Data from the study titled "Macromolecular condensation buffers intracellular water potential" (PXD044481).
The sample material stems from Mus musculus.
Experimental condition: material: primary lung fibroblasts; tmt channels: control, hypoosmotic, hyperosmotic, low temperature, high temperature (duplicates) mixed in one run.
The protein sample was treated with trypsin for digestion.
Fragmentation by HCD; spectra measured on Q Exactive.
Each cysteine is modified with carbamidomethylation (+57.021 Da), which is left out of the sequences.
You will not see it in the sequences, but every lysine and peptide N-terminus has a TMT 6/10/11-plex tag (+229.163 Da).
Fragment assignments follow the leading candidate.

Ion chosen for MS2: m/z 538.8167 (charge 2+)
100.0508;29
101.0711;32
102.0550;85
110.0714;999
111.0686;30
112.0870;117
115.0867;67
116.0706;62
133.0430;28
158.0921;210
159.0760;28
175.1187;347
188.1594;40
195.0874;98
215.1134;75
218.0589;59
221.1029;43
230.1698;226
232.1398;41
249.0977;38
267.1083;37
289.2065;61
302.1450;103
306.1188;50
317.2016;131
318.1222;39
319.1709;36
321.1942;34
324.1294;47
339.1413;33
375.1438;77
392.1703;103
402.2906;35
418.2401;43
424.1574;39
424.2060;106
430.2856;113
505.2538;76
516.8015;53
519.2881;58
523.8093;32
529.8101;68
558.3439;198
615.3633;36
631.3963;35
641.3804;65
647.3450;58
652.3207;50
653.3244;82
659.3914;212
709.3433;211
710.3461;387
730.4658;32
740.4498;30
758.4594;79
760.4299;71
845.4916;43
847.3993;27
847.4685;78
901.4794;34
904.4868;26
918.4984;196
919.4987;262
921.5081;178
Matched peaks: 175.1187 [y1 +R], 232.1398 [y2 +G], 319.1709 [y3 +S], 418.2401 [y4 +V], 519.2881 [y5 +T], 647.3450 [y6 +Q], 760.4299 [y7 +L], 317.2016 [b1 +S], 430.2856 [b2 +L], 558.3439 [b3 +Q], 659.3914 [b4 +T], 758.4594 [b5 +V], 845.4916 [b6 +S], 158.0921 [y1-NH3], 215.1134 [y2-NH3], 302.1450 [y3-NH3], 641.3804 [b4-H2O], 740.4498 [b5-H2O], 289.2065 [a1], 402.2906 [a2], 631.3963 [a4], 730.4658 [a5], 529.8101 [prec-H2O++], 101.0711 [Imm-Q], 112.0870 [Imm-R-NH3], 230.1698 [tag ion]
Rank 1: SLQTVSGR
How sure: 99%
Chemical formula: C42[13C]4H82N13[15N]O15 | Calculated mass: 1075.6189 Da | Precursor mass error: -0.0 ppm | Intensity explained: 39% | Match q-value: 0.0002 | From protein: Apoptosis inhibitor 5 (Api5, O35841) | Protein's organism: Mus musculus | Precursor neutral mass: 1075.619 Da